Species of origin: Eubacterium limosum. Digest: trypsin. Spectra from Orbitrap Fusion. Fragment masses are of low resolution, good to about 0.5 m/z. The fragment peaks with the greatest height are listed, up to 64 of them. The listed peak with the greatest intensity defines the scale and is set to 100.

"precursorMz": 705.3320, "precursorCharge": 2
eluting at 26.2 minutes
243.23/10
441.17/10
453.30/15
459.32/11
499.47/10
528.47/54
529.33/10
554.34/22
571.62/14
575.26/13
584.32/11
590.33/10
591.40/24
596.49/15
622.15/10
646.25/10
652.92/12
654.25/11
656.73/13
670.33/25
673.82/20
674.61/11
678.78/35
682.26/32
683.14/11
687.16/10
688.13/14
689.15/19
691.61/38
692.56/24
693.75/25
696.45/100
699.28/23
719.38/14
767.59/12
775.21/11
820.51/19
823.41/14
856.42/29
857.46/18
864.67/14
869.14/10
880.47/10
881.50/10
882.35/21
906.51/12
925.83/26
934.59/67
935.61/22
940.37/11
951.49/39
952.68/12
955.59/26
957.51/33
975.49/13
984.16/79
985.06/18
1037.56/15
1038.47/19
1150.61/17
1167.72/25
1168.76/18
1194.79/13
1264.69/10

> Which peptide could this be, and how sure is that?
#1 IESEMEYPGNIK (99%)

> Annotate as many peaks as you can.
y5+ at 528.47, y6+ at 691.61, y7+ at 820.51, y8+ at 951.49, y10+ at 1167.72, b2+ at 243.23, b4+ at 459.32, b5+ at 590.33, b6+ at 719.38, b7+ at 882.35, b10+ at 1150.61, y8-NH3+ at 934.59, b4-H2O+ at 441.17, p-H2O++ at 696.45, y5+ M+1 at 529.33, y8-NH3+ M+1 at 935.61, y8+ M+1 at 952.68, y10+ M+1 at 1168.76

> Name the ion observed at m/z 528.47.
Peak at m/z 528.47, assigned y5+: the last 5 residues (PGNIK), charge 1+.

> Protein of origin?
Ribonuclease Y (rny, A0ABT5UV70), residues 489 to 500.

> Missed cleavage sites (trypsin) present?
No.